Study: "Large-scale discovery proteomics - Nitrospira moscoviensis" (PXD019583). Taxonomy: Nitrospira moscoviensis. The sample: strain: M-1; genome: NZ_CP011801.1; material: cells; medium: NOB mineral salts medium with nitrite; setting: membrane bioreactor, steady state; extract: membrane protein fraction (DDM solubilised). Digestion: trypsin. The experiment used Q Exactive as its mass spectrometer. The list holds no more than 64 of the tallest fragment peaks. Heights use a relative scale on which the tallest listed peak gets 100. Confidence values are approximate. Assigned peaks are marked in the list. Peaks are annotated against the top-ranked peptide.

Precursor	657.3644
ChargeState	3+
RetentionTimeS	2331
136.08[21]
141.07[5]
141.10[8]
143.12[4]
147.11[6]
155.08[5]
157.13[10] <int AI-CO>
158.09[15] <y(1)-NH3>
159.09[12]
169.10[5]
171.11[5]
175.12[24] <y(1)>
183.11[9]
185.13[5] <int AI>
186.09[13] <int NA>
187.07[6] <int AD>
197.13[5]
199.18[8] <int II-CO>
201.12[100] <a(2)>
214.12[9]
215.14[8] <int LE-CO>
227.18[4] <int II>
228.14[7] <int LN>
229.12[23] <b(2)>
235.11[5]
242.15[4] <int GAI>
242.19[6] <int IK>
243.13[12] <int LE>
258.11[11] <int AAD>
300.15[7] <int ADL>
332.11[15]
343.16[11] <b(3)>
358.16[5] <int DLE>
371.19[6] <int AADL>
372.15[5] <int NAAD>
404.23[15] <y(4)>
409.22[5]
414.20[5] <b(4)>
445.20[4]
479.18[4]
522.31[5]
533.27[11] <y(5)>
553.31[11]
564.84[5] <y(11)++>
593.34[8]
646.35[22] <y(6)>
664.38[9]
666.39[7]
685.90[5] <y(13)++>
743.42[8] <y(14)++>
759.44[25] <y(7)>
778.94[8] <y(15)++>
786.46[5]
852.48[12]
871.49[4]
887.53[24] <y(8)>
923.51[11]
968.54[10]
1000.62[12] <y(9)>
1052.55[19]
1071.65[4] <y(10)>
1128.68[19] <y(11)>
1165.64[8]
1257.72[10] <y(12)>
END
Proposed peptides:
1) DLNAADLEGAIKIIEGTAR, probability 90%
Mods: none
Calculated monoisotopic mass: 1969.0480 Da
Precursor mass error: +11.8 ppm
Cleavages seen: 15 of 18
Protein: Large ribosomal subunit protein uL11 (rplK, A0A0K2G9T3)
Location: 115-133
Observed mass: 1969.071 Da
Termini: one end was not made by the enzyme